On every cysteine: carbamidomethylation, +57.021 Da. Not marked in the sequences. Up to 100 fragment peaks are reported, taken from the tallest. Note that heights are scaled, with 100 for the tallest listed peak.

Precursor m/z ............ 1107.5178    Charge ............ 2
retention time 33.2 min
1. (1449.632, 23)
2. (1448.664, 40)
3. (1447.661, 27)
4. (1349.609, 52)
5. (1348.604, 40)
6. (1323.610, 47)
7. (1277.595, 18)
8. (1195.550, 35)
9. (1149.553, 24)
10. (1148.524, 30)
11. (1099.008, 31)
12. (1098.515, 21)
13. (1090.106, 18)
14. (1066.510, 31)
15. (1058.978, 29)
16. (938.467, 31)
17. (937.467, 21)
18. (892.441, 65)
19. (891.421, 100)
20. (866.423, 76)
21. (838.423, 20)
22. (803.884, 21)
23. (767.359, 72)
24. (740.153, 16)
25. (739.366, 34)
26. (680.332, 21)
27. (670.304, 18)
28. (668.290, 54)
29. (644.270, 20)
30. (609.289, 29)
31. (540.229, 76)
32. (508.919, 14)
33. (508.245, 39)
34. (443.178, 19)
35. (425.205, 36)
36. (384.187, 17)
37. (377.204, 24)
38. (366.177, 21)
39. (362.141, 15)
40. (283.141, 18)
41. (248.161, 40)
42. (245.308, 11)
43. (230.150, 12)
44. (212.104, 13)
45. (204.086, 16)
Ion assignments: 248.161 is y2+, 377.204 is y3+, 508.245 is y4+, 609.289 is y5+, 680.332 is y6+, 891.421 is y8+, 1148.524 is y10+, 1348.604 is y12+, 1447.661 is y13+, 1058.978 is y19++, 425.205 is b4+, 540.229 is b5+, 668.290 is b6+, 767.359 is b7+, 866.423 is b8+, 937.467 is b9+, 1066.510 is b10+, 1195.550 is b11+, 1323.610 is b12+, 230.150 is y2-H2O+, 739.366 is a7+, 1098.515 is prec-H2O++, 1099.008 is prec-NH3++, 212.104 is PN internal, 283.141 is PNA internal, 362.141 is TME internal, 384.187 is PNAT internal, 443.178 is PTED internal, 644.270 is PNATME internal, 670.304 is PTEDQV internal, 1349.609 is y12+ 13C, 1448.664 is y13+ 13C
Rank 1: PPTEDQVVAEEQPNATMETK
Match confidence: high, 99%
Lower-ranked matches: none found
Share of listed intensity explained: 79%; Measured neutral mass: 2213.021 Da; Order not shown by the fragments: P2-E4, P13-N14, T19-K20

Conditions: Cleaved with trypsin. Ion dissociation was performed by HCD.